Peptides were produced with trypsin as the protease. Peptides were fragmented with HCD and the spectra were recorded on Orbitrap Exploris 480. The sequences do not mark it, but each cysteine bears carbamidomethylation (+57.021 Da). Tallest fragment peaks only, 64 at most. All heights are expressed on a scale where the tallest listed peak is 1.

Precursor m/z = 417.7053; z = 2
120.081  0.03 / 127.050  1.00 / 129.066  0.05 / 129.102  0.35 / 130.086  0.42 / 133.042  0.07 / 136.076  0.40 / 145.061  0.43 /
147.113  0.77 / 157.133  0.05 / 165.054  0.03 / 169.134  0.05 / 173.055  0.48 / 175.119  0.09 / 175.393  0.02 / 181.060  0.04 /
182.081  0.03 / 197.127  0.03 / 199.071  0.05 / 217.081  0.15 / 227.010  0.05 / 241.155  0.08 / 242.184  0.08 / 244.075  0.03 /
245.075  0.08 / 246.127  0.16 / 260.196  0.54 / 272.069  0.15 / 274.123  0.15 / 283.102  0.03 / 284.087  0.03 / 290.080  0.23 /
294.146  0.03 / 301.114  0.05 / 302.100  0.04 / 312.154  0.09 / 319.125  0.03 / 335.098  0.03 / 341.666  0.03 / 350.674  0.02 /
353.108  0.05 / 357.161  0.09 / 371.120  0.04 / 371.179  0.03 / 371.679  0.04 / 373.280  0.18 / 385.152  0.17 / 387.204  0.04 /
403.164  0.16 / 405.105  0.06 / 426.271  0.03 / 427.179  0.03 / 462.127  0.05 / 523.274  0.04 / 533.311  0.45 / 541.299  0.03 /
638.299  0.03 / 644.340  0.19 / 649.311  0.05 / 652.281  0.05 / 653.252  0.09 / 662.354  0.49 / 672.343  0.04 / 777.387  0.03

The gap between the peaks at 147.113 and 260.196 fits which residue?
The distance between the peaks is 113.083, which fits the residue mass of leucine or isoleucine (L/I), 113.084.

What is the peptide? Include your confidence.
GDECILK (confidence 99%)

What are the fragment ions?
ion	m/z
y1 +K	147.113
y2 +L	260.196
y3 +I	373.280
y4 +C	533.311
y5 +E	662.354
y6 +D	777.387
b2 +GD	173.055
b3 +E	302.100
b4 +C	462.127
y1-H2O	129.102
y1-NH3	130.086
y2-H2O	242.184
y5-H2O	644.340
b3-H2O	284.087
a2	145.061
int. DE-CO	217.081
int. DE	245.075
int. CI-CO	246.127
int. EC-H2O	272.069
int. CI	274.123
int. EC	290.080
int. ECI-H2O	385.152
int. CIL	387.204
int. ECI	403.164
int. DEC	405.105
immonium C(cam)	133.042